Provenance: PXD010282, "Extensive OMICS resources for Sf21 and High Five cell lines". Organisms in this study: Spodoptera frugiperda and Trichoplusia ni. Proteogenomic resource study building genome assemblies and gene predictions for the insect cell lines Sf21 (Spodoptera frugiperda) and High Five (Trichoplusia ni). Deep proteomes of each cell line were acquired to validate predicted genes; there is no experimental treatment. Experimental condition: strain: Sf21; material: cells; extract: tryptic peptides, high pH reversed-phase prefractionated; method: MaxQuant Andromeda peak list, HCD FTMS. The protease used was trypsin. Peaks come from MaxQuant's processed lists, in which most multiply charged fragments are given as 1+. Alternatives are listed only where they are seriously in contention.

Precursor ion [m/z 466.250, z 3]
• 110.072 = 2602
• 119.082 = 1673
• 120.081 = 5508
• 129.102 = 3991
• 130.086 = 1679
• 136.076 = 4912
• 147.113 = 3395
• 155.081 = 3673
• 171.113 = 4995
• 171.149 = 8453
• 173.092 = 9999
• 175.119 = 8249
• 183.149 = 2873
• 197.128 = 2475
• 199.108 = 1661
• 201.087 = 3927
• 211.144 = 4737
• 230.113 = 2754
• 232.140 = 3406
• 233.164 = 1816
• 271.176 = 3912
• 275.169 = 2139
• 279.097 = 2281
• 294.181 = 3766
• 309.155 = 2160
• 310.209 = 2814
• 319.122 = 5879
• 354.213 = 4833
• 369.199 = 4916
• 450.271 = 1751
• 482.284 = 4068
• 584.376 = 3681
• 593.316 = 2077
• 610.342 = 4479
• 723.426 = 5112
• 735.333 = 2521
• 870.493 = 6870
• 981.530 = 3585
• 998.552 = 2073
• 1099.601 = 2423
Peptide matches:
  AEPTQFLQLHGR (prob. 99%)
Modified residues: none
Chemical formula: C62H97N19O18
Calculated monoisotopic mass: 1395.7259 Da
Stretches of unproven order: A1-E2
Annotation:
• 110.072 = 2602 = imm H
• 119.082 = 1673 = ?
• 120.081 = 5508 = imm F
• 129.102 = 3991 = ?
• 130.086 = 1679 = ?
• 136.076 = 4912 = ?
• 147.113 = 3395 = ?
• 155.081 = 3673 = ?
• 171.113 = 4995 = int PT-CO
• 171.149 = 8453 = ?
• 173.092 = 9999 = a2
• 175.119 = 8249 = y1
• 183.149 = 2873 = ?
• 197.128 = 2475 = ?
• 199.108 = 1661 = int PT
• 201.087 = 3927 = b2
• 211.144 = 4737 = ?
• 230.113 = 2754 = int TQ
• 232.140 = 3406 = y2
• 233.164 = 1816 = ?
• 271.176 = 3912 = ?
• 275.169 = 2139 = ?
• 279.097 = 2281 = ?
• 294.181 = 3766 = ?
• 309.155 = 2160 = ?
• 310.209 = 2814 = ?
• 319.122 = 5879 = ?
• 354.213 = 4833 = ?
• 369.199 = 4916 = y3
• 450.271 = 1751 = ?
• 482.284 = 4068 = y4
• 584.376 = 3681 = ?
• 593.316 = 2077 = y5-NH3
• 610.342 = 4479 = y5
• 723.426 = 5112 = y6
• 735.333 = 2521 = ?
• 870.493 = 6870 = y7
• 981.530 = 3585 = y8-NH3
• 998.552 = 2073 = y8
• 1099.601 = 2423 = y9